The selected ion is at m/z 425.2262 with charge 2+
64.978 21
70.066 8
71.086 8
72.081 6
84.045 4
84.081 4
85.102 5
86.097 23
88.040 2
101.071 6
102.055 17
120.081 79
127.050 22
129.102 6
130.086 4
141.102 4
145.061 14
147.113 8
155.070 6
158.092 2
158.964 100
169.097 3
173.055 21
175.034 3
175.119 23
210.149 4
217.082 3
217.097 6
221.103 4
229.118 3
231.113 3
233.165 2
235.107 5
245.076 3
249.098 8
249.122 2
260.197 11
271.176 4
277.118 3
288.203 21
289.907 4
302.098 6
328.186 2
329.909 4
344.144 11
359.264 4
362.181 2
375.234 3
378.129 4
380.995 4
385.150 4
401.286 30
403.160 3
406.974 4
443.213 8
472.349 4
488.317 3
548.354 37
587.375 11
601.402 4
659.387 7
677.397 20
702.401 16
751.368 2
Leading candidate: GDEFLLR
Estimated confidence: near certain
Mods: none | Elemental formula: C38H60N10O12 | Backbone bonds with an ion: 5 of 6 | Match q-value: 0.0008 | From protein: Uncharacterized protein (NVIE_005330, A0A060HDC1) | Location: 515-521 | Observed mass: 848.438 Da | Order not shown by the fragments: G1-D2
Assignments:
| m/z | ion |
|---|---|
| 175.119 | y1 |
| 288.203 | y2 |
| 401.286 | y3 |
| 548.354 | y4 |
| 677.397 | y5 |
| 173.055 | b2 |
| 302.098 | b3 |
| 158.092 | y1-NH3 |
| 271.176 | y2-NH3 |
| 659.387 | y5-H2O |
| 145.061 | a2 |
| 217.082 | int. DE-CO |
| 245.076 | int. DE |
| 249.122 | int. EF-CO |
| 277.118 | int. EF |
| 84.045 | immonium E-H2O |
| 86.097 | immonium L/I |
| 88.040 | immonium D |
| 102.055 | immonium E |
| 120.081 | immonium F |

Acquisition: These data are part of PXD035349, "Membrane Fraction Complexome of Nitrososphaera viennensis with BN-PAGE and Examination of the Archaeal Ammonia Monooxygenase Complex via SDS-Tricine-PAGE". Sample: Nitrososphaera viennensis EN76. Sample conditions: strain: EN76; material: membrane fraction; medium: freshwater medium with ammonium chloride and pyruvate; setting: continuous bioreactor culture; extract: n-dodecyl-beta-D-maltoside solubilised membrane proteins, gel bands. Proteolysis was carried out with trypsin. The measurements were made on Q Exactive HF. Charge deconvolution was applied to those fragments whose charge was readable.